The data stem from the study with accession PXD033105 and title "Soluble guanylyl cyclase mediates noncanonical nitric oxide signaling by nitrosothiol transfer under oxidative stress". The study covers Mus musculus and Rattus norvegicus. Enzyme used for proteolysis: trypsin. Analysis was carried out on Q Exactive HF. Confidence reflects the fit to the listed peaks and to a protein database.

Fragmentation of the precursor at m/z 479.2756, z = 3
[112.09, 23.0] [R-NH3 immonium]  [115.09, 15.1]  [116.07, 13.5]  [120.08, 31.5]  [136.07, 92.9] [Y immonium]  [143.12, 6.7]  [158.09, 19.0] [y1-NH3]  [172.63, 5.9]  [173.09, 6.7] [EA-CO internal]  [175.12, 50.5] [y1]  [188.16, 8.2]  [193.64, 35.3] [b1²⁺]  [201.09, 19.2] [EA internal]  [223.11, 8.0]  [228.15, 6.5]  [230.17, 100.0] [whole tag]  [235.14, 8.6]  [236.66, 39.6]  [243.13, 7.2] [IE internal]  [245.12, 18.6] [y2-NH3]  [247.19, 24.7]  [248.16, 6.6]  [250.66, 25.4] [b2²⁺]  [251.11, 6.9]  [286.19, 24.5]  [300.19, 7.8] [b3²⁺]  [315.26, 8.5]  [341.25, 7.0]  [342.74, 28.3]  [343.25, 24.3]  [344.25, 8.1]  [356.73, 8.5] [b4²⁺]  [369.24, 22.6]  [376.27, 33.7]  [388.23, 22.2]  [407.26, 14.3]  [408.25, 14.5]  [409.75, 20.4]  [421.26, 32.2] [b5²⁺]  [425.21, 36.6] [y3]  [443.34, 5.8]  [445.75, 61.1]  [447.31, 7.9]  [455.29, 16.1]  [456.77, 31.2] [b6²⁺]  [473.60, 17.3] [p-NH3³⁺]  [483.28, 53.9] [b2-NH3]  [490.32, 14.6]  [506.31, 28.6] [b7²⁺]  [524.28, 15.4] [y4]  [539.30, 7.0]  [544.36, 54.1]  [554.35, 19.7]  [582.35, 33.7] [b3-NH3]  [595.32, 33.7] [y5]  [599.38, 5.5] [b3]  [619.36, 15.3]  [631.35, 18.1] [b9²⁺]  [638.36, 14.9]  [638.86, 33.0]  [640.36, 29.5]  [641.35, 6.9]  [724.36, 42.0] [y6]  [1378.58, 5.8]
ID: [+229.1629]-RNVIEAVYSR
Confidence: confident, 99%
Also possible: n/a
Mods: a TMT 6/10/11-plex tag on the N-terminus
Precursor mass error: -6.7 ppm
Matched intensity: 52%
Bonds covered: 8 of 9
Protein match: Protein phosphatase 1B (Ppm1b, P35815)
Precursor neutral mass: 1434.805 Da